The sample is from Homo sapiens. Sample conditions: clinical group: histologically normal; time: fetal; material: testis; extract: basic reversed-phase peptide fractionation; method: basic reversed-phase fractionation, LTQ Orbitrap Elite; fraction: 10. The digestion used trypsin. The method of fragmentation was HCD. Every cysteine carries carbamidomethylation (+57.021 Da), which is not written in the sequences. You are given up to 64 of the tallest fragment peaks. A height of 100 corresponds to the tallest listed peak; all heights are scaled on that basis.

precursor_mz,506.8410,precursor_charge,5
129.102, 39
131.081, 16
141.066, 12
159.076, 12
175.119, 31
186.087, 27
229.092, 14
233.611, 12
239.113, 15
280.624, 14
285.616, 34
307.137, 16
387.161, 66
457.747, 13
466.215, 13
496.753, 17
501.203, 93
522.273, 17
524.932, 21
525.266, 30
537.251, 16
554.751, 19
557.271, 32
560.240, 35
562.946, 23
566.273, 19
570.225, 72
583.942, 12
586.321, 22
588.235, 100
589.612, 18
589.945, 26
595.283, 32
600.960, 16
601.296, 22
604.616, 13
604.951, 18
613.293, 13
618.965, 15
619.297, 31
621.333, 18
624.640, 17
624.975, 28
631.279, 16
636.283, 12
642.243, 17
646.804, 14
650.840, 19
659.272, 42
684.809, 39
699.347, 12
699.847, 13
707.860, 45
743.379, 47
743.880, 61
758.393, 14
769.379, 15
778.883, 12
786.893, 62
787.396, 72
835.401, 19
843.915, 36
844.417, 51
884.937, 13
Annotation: y1 +R = 175.119; y5 = 621.333; y6 +H = 758.393; y7++ +R = 457.747; y8++ +E = 522.273; y9++ +K = 586.321; y10++ +E = 650.840; y11++ +N = 707.860; y12++ +A = 743.379; y13++ +S = 786.893; y13+++ = 524.932; y14++ +N = 843.915; y14+++ = 562.946; y15+++ +N = 600.960; y16+++ +A = 624.640; b3 +RDD = 387.161; b4 +N = 501.203; b5 +S = 588.235; b6 +A = 659.272; y11-NH3++ = 699.347; y14-NH3++ = 835.401; b5-H2O = 570.225; b5-H2O++ = 285.616; b6-NH3 = 642.243; a5 = 560.240; a6 = 631.279; SA-CO internal = 131.081; SA-H2O internal = 141.066; SA internal = 159.076; AN internal = 186.087; NN internal = 229.092; y13+++ M+1 = 525.266; y15+++ M+1 = 601.296; y16+++ M+1 = 624.975; y11-NH3++ M+1 = 699.847; y12++ M+1 = 743.880; y13++ M+1 = 787.396; y14++ M+1 = 844.417
Call: RDDNSAANNSANEKERHDAIFR
Confidence: 0.99
Error: -0.7 ppm
Bond coverage: 16 of 21
Residues whose order the peaks leave open: R1-D3, D18-F21